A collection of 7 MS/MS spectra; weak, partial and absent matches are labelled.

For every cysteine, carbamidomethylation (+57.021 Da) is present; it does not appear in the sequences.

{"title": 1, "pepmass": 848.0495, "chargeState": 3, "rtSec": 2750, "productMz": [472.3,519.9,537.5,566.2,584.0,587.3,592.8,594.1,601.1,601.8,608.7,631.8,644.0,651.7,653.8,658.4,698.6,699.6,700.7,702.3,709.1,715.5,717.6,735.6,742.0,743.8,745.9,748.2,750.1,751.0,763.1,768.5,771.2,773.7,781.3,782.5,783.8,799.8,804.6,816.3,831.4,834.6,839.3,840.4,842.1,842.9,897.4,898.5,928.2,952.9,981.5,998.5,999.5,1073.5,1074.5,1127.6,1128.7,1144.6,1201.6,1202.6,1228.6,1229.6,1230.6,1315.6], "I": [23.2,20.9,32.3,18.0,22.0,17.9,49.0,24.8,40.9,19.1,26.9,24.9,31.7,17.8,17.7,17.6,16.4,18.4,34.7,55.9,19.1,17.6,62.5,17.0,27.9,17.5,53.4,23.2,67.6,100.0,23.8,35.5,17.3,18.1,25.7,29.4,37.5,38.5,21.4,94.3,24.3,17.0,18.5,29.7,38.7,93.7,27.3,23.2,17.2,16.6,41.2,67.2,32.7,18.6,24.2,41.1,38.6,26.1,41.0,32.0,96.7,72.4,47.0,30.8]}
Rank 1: VEHNQSYSQAGITETEW[Oxidation]TSGSSK - fairly confident
Marked peaks: 566.2 is y6, 768.5 is y7, 897.4 is y8, 998.5 is y9, 1127.6 is y10, 1228.6 is y11, 735.6 is y14^2, 799.8 is y15^2, 842.9 is y16^2, 1073.5 is b9, 537.5 is b9^2, 1144.6 is b10, 1201.6 is b11, 840.4 is b7-H2O, 842.1 is prec-H2O^3, 999.5 is y9+i, 1202.6 is b11+i, 1229.6 is y11+i

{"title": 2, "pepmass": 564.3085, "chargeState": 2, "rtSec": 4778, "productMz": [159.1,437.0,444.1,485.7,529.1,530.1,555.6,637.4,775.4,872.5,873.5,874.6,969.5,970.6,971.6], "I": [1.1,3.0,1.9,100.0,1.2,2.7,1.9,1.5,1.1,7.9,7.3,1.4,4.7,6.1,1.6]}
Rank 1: ASPPTDLIWK - fairly confident
Marked peaks: 872.5 is y7, 437.0 is y7^2, 969.5 is y8, 485.7 is y8^2

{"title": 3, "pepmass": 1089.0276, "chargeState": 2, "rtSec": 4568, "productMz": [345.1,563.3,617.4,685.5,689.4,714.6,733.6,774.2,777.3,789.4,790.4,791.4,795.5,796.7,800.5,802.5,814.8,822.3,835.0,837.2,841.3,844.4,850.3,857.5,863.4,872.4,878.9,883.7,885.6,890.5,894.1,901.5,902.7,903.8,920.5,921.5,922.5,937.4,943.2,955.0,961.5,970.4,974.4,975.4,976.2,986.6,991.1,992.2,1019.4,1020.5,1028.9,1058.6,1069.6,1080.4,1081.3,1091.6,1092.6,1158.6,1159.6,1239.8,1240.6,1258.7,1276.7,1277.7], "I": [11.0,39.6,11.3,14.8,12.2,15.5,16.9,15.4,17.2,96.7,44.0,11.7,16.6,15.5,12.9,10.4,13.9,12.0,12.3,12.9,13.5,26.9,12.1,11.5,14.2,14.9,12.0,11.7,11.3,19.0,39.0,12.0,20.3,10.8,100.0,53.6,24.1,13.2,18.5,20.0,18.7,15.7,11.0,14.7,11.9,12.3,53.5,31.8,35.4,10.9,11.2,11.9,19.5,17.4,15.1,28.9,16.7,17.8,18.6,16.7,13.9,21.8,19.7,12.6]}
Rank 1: VISEQSEQSVAVMPEPSMTK - fairly confident
Marked peaks: 563.3 is y5, 789.4 is y7, 920.5 is y8, 1019.4 is y9, 1276.7 is y12, 901.5 is b8, 1158.6 is b11, 1069.6 is b10-H2O, 1239.8 is b12-H2O, 790.4 is y7+i, 921.5 is y8+i, 1020.5 is y9+i, 1240.6 is b12-H2O+i, 1277.7 is y12+i

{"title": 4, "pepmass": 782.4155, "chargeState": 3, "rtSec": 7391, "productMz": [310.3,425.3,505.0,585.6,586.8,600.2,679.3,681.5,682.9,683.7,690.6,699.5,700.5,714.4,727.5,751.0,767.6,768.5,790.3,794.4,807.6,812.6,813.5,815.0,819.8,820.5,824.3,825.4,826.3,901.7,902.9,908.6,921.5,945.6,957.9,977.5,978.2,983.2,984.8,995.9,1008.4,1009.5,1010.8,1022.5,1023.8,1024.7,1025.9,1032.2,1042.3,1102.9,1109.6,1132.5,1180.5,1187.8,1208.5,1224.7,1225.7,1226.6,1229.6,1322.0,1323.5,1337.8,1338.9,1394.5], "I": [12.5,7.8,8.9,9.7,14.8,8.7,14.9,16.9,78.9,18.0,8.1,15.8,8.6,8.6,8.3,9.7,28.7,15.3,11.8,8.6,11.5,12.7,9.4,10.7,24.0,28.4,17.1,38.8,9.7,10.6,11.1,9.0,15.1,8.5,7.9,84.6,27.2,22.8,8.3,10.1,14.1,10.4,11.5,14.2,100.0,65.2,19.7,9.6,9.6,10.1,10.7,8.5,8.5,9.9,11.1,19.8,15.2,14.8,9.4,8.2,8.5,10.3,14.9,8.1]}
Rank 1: LDGGSVAVLPVIDSTNQYLLDR - confident
Marked peaks: 679.3 is y5, 807.6 is y6, 921.5 is y7, 1022.5 is y8, 1109.6 is y9, 1224.7 is y10, 1337.8 is y11, 767.6 is y13^2, 824.3 is y14^2, 600.2 is b7, 699.5 is b8, 812.6 is b9, 1008.4 is b11, 505.0 is b11^2, 790.3 is y6-NH3, 794.4 is b9-H2O, 825.4 is b17-H2O^2, 700.5 is b8+i, 1009.5 is b11+i, 1225.7 is y10+i

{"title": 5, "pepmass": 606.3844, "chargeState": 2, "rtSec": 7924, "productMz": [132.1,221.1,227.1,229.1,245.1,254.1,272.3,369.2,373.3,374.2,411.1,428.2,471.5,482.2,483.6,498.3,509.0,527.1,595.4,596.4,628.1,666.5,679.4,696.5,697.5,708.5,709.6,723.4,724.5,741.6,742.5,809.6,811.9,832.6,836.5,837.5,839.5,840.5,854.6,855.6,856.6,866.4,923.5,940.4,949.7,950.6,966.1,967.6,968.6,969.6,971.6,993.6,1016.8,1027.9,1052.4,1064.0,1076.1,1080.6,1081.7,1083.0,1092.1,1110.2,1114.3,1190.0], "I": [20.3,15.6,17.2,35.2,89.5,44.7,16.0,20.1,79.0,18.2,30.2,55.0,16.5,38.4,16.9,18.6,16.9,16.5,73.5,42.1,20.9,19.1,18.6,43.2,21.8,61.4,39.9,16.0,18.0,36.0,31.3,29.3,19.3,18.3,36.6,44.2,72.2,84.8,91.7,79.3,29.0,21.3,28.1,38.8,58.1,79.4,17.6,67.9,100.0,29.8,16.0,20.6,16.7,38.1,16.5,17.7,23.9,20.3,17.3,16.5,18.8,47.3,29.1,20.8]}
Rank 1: ASITPGTILIIL - confident
Marked peaks: 132.1 is y1, 245.1 is y2, 471.5 is y4, 839.5 is y8, 940.4 is y9, 272.3 is b3, 373.3 is b4, 741.6 is b8, 854.6 is b9, 967.6 is b10, 1080.6 is b11, 254.1 is b3-H2O, 723.4 is b8-H2O, 836.5 is b9-H2O, 949.7 is b10-H2O, 374.2 is b4+i, 1081.7 is b11+i

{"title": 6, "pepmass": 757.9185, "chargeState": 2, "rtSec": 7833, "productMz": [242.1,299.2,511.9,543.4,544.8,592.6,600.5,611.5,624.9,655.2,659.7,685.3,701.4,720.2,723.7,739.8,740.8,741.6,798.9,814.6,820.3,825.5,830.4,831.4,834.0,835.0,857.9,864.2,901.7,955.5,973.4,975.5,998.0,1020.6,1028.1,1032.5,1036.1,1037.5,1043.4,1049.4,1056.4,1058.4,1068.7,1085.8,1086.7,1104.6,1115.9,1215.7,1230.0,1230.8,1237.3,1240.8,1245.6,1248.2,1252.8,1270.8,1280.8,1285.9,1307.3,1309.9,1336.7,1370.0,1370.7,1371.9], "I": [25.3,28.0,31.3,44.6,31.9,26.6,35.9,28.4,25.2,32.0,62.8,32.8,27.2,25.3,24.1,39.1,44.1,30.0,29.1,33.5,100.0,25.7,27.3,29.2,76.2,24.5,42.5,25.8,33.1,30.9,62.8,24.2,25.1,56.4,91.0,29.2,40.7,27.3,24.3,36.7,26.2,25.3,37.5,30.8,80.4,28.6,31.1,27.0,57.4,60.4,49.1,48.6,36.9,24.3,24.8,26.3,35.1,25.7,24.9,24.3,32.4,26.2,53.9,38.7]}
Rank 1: TVEELLETGLIQVA - tentative
Marked peaks: 543.4 is y5, 600.5 is y6, 701.4 is y7, 830.4 is y8, 685.3 is b6, 814.6 is b7, 1085.8 is b10, 299.2 is y3-H2O

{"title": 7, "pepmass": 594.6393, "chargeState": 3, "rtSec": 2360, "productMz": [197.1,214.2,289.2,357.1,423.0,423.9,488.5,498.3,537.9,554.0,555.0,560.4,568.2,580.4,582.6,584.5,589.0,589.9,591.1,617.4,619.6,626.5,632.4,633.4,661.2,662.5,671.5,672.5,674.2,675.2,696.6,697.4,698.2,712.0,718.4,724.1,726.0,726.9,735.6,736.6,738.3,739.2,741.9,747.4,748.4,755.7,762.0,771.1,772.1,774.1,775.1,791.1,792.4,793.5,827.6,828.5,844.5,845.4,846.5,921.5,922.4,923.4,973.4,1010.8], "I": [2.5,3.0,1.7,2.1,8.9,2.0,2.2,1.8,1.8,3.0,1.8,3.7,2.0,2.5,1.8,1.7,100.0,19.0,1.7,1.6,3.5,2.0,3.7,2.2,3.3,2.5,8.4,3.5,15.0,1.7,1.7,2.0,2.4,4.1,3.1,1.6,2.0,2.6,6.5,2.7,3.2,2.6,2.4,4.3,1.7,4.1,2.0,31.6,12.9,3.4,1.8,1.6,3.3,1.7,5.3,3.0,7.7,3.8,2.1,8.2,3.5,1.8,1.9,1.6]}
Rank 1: QIAQRPDEPDTLEAAK - confident
Marked peaks: 632.4 is y6, 844.5 is y8, 423.0 is y8^2, 671.5 is y12^2, 735.6 is y13^2, 771.1 is y14^2, 626.5 is b11^2, 580.4 is b5-NH3, 792.4 is b7-NH3, 921.5 is b8-NH3, 214.2 is a2, 674.2 is b12-H2O^2 or b12-NH3^2, 589.0 is prec-H2O^3, 793.5 is b7-NH3+i, 845.4 is y8+i, 922.4 is b8-NH3+i

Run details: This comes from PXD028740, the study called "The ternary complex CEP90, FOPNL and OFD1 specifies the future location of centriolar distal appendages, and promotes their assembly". The specimen is from Homo sapiens. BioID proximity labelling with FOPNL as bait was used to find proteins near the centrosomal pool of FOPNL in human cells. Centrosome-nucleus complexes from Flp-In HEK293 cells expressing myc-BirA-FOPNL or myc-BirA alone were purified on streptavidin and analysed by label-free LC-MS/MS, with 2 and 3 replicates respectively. Sample details: strain: HEK293 Flp-In T-REx; material: centrosome-nucleus complexes; extract: streptavidin pull-down (BioID). Digested with trypsin. Which instrument and fragmentation? Orbitrap Fusion and CID. MS2 resolution: low (0.5 m/z tolerance).